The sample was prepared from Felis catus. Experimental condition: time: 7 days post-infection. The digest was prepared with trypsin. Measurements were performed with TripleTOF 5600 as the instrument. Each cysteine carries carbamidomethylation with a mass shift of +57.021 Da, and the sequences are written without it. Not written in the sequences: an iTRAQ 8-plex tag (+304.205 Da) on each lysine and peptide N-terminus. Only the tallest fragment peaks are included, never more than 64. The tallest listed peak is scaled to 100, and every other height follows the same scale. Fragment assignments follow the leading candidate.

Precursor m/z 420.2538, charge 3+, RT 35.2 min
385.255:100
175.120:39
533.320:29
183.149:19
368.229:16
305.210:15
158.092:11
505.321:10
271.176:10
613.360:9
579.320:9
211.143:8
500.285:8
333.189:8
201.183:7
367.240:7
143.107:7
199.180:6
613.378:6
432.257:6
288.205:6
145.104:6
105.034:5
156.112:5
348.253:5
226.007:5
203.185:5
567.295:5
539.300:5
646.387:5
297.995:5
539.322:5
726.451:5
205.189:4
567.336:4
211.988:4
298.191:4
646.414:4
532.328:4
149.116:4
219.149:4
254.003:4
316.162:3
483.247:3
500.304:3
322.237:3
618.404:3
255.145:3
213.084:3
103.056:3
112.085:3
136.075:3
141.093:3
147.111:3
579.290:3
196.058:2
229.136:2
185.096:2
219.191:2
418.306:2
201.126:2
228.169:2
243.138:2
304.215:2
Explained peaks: 175.120: y1 +R, 288.205: y2 +I, 385.255: y3 +P, 500.285: y4 +D, 613.360: y5 +I, 726.451: y6 +L, 533.320: b2 +DI, 646.414: b3 +L, 158.092: y1-NH3, 271.176: y2-NH3, 368.229: y3-NH3, 483.247: y4-NH3, 505.321: a2, 618.404: a3, 183.149: int PI-CO, 211.143: int PI
Best match: DILIDPIR
Confidence in the match: firm, 99%
Chemical formula: C50[13C]7H99N14[15N]O16
Precursor error: -16.2 ppm
Taxon: Felis catus
Observed mass: 1257.740 Da